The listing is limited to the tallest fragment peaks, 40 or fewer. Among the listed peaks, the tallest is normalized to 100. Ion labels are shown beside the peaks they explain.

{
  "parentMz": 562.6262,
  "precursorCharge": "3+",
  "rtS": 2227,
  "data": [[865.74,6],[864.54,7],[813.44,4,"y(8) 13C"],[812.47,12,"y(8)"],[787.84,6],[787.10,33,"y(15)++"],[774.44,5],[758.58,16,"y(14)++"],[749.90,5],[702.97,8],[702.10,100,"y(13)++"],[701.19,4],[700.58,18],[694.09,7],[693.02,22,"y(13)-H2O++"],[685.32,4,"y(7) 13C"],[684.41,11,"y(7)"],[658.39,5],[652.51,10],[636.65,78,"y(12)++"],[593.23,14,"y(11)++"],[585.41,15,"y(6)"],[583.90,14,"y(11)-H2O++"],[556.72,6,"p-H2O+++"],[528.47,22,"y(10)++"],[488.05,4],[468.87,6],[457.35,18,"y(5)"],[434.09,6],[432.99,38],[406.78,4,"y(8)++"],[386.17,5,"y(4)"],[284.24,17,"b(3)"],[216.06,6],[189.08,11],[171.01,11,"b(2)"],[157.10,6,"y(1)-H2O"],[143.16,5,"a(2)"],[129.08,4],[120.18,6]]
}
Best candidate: LGIMSENEKVQAGGPR
Match confidence: confident
PTMs: none; Monoisotopic mass: 1684.8567 Da; Mass error: +0.1 ppm; Bonds covered: 11 of 15; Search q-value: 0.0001; Taxon: Methylorubrum extorquens; Neutral mass: 1684.857 Da

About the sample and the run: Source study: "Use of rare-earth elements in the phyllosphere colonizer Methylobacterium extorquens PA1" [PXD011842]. Source organism: Methylorubrum extorquens PA1. Proteins were cut into peptides with trypsin. The instrument was Orbitrap Fusion, and the fragmentation method was HCD. Expect fragment mass errors of up to 0.5 m/z.